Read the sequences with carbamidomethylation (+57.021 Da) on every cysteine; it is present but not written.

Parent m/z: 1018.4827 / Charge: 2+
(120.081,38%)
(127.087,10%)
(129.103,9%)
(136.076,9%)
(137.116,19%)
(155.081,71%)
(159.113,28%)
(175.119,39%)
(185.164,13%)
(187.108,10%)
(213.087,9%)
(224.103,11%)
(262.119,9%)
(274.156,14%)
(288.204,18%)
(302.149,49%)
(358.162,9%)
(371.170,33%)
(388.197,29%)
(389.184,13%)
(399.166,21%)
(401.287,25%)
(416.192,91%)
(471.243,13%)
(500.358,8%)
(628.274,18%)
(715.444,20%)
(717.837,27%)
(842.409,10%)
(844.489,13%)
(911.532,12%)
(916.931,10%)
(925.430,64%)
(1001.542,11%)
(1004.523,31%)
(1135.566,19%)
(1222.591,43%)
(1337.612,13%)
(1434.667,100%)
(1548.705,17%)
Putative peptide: SVPGFNPDSMCESQVIIR, 99%
Modified residues: only the fixed ones; Share of listed intensity explained: 78%; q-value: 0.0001; Species: Homo sapiens; Measured neutral mass: 2034.951 Da
Explained peaks:
m/z 120.081: imm F
m/z 127.087: int(PG-28)
m/z 155.081: int(PG)
m/z 159.113: a2
m/z 175.119: y1
m/z 187.108: b2
m/z 213.087: int(PD)
m/z 262.119: int(FN)
m/z 288.204: y2
m/z 302.149: int(PGF)
m/z 401.287: y3
m/z 416.192: int(PGFN)
m/z 500.358: y4
m/z 628.274: int(PGFNPD)
m/z 715.444: y6
m/z 717.837: y12^2
m/z 844.489: y7
m/z 916.931: y16-17^2
m/z 925.430: y16^2
m/z 1004.523: y8
m/z 1135.566: y9
m/z 1222.591: y10
m/z 1337.612: y11
m/z 1434.667: y12
m/z 1548.705: y13

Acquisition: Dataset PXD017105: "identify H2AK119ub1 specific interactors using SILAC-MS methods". The biological source of the sample is Homo sapiens. Enzyme used for proteolysis: trypsin. Fragmentation: HCD; instrument: Q Exactive.